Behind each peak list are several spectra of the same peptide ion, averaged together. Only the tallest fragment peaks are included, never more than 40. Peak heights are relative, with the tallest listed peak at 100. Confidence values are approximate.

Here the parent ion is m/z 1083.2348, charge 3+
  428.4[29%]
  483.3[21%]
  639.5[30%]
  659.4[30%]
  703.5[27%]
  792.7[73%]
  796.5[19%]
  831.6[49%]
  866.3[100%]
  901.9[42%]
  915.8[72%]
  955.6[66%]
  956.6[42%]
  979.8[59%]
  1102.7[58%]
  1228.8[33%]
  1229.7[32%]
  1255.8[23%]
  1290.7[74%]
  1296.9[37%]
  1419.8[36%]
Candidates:
* KVTVFQQPHYLQNFVQSTFNALPADQVK - 0.90
Modifications: none; Calculated mass: 3246.6826 Da; Explained intensity: 75%; Backbone bonds with an ion: 10 of 27; Stretches of unproven order: K1-V4, F5-Q6, P8-Y10, L11-N13, S17-T18, N20-K28
Peak labels:
  428.4[29%] "b4"
  483.3[21%] "?"
  639.5[30%] "?"
  659.4[30%] "?"
  703.5[27%] "b6"
  792.7[73%] "b13++"
  796.5[19%] "?"
  831.6[49%] "b7"
  866.3[100%] "b14++"
  901.9[42%] "?"
  915.8[72%] "b15++"
  955.6[66%] "y9"
  956.6[42%] "y9 isotope"
  979.8[59%] "b16++"
  1102.7[58%] "y10"
  1228.8[33%] "b10"
  1229.7[32%] "b10 isotope"
  1255.8[23%] "?"
  1290.7[74%] "y12"
  1296.9[37%] "?"
  1419.8[36%] "?"

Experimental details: Biological source: Zea mays. How were the ions fragmented? By HCD. Fragment m/z values are accurate only to about 0.5.